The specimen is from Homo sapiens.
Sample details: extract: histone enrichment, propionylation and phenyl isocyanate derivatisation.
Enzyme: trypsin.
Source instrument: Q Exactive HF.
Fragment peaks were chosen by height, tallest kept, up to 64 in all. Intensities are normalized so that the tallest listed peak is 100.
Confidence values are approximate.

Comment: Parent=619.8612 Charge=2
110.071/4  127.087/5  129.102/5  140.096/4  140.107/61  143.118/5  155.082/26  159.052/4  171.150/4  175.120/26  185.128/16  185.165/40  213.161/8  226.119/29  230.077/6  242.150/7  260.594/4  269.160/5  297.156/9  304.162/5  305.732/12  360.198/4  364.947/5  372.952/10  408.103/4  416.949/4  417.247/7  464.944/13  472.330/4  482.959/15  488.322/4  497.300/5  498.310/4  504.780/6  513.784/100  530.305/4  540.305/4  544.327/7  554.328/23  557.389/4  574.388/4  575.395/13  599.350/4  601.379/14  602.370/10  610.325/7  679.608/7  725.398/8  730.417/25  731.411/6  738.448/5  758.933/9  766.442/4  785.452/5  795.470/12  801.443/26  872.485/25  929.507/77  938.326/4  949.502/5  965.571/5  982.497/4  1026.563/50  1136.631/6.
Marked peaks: 175.120 y1 +R, 304.162 y2 +E, 417.247 y3 +I, 730.417 y5 +EK[Propionyl], 801.443 y6 +A, 872.485 y7 +A, 929.507 y8 +G, 1026.563 y9 +P, 513.784 y9++, 213.161 b2 +VI, 504.780 y9-H2O++, 185.165 a2, 127.087 internal PG-CO, 155.082 internal PG, 226.119 internal PGA, 297.156 internal PGAA, 610.325 internal PGAAEK[Propionyl]
Leading candidate: VIPGAAEK[Propionyl]IER
Estimated confidence: 0.90
Next best: -
PTMs: propionylation on K8
Elemental formula: C55H95N15O17
Monoisotopic mass: 1237.7030 Da
Explained intensity: 56%
Protein match: Septin-2 (SEPTIN2, Q15019)
Residues: 67-77
Taxon: Homo sapiens
Precursor neutral mass: 1237.708 Da
Residues whose order the peaks leave open: V1-I2, E7-K8